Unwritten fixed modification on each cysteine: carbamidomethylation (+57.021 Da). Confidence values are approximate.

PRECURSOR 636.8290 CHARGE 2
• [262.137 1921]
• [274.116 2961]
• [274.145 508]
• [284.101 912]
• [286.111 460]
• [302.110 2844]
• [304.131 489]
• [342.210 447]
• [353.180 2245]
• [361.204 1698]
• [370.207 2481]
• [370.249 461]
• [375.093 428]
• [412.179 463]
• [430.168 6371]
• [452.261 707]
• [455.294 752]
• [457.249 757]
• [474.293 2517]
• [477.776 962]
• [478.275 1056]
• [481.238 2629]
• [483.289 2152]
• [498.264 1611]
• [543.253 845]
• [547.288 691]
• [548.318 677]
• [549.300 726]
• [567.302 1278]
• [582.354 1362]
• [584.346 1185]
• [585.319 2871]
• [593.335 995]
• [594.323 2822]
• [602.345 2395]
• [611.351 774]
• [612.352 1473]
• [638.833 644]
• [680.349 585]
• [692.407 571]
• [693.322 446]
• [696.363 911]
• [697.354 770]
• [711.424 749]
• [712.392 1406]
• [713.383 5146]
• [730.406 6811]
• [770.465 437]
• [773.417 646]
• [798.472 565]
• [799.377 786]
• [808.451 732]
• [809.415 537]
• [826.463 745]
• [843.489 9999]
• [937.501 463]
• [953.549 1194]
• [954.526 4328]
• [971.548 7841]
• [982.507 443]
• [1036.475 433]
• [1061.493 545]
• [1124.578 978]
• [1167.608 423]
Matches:
- DWQLQQLVDK [secure, 99%]
PTMs: none; Calculated monoisotopic mass: 1271.6510 Da; Precursor error: -5.9 ppm; Matched intensity: 68%; Bonds covered: 7 of 9; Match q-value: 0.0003
Annotation: 262.14: y2, 361.20: y3, 474.29: y4, 602.35: y5, 730.41: y6, 843.49: y7, 971.55: y8, 302.11: b2, 430.17: b3, 543.25: b4, 799.38: b6, 584.35: y5-18, 585.32: y5-17, 712.39: y6-18, 713.38: y6-17, 826.46: y7-17, 953.55: y8-18, 954.53: y8-17, 284.10: b2-18, 274.12: a2, 370.21: internal-QLQ, 483.29: internal-LQQL, 498.26: internal-QLQQ

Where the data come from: This sample is of Mus musculus origin. Sample conditions: material: sperm from caudal epididymis; time: 8 weeks old; multiplexed genotypes: Tmem232 knockout and wild type. Digestion was done with trypsin. Data were collected on timsTOF Pro. Processing: isotope clusters collapsed and converted to charge 1; other peaks left as measured.